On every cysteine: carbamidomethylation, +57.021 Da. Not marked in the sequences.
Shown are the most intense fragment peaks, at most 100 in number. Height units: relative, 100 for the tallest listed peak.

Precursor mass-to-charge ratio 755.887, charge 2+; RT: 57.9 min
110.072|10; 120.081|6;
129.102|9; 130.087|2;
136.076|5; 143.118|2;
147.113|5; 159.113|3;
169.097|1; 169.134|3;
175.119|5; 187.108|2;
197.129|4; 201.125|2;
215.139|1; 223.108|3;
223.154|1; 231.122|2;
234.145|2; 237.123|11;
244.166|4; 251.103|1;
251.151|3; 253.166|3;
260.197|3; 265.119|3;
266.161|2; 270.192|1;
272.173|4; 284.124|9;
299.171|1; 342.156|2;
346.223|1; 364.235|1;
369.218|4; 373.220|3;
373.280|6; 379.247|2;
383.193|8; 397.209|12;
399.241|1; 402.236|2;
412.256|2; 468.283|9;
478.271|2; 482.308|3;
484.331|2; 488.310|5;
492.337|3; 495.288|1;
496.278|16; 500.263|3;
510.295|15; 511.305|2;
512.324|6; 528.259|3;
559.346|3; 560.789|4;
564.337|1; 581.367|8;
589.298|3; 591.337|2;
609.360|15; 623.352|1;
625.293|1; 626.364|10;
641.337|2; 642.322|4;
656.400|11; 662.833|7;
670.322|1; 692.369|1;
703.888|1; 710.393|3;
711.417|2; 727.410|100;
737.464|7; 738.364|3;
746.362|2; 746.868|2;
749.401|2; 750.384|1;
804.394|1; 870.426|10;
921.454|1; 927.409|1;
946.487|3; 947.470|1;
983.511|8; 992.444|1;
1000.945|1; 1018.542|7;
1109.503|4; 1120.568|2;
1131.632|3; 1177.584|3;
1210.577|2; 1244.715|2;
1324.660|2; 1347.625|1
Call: SVFGHICSHLTPR, confident
Calculated monoisotopic mass: 1509.7511 Da
Cleavages seen: 9 of 12
Protein: Myb-binding protein 1A (MYBBP1A, Q9BQG0)
Location: 672-684
Observed mass: 1509.759 Da
Peak labels: immonium H = 110.072 | immonium F = 120.081 | a2 = 159.113 | b2-H2O = 169.097 | y1 = 175.119 | b2 = 187.108 | y2 = 272.173 | y3 = 373.220 | a5 = 500.263 | b5 = 528.259 | y9 2+ = 560.789 | y10 2+ = 589.298 | b6 = 641.337 | y11 2+ = 662.833 | y6 = 710.393 | y7 = 870.426 | y8 = 983.511 | y9 = 1120.568 | y10 = 1177.584 | y11 = 1324.660

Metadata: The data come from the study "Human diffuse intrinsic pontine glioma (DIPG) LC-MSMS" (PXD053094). This sample is of Homo sapiens origin. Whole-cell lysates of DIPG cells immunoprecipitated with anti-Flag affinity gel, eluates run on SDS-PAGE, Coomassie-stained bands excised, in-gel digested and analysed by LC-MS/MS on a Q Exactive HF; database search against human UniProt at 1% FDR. Experimental condition: material: anti-Flag immunoprecipitate from whole-cell lysate; extract: Flag affinity pull-down, SDS-PAGE gel bands. The proteins underwent trypsin digestion. Instrument = Q Exactive HF; fragmentation = HCD.